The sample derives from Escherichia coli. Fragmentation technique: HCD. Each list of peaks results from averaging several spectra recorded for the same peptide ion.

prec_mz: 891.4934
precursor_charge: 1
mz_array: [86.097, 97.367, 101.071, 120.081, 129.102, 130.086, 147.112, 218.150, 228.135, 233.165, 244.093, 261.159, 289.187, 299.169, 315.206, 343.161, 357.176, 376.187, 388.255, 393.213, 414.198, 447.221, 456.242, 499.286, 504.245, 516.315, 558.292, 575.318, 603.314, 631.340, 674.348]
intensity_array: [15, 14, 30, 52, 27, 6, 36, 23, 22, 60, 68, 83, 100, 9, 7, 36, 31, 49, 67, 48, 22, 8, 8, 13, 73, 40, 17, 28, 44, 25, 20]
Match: FLDQVAAK
ID confidence: confident, 99%
Modified residues: none | Formula: C41H66N10O12 | Monoisotopic mass: 890.4862 Da | Intensity explained: 91% | Backbone bonds with an ion: 6 of 7 | Protein match: Lysine--tRNA ligase (lysS, P0A8N3) | Location: 440-447 | Species: Escherichia coli
Annotated peaks: 86.097 (immonium L/I), 101.071 (immonium Q), 120.081 (immonium F), 129.102 (y1-18), 147.112 (y1), 218.150 (y2), 228.135 (int(QV)), 233.165 (a2), 244.093 (int(DQ)), 261.159 (b2), 289.187 (y3), 299.169 (int(QVA)), 343.161 (int(DQV)), 357.176 (int(LDQ)), 376.187 (b3), 388.255 (y4), 414.198 (int(DQVA)), 456.242 (int(LDQV)), 499.286 (y5-17), 504.245 (b4), 516.315 (y5), 575.318 (a5), 603.314 (b5), 631.340 (y6), 674.348 (b6)